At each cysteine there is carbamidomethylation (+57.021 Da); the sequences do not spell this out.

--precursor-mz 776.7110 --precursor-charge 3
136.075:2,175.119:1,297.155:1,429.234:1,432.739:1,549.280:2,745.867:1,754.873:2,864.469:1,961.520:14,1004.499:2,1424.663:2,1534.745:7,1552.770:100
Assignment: unidentified
Precursor neutral mass: 2327.111 Da

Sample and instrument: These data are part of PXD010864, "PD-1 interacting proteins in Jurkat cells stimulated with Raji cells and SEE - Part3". Taxon: Homo sapiens. Conditions of this sample: strain: Jurkat T cells with Raji B cells; material: cell lysate; extract: Strep-Tactin affinity purification of PD-1 complexes. Proteolysis was carried out with trypsin. The data come from Orbitrap Fusion Lumos. The peak lists were processed by MaxQuant, which moves fragments of known charge to their 1+ m/z.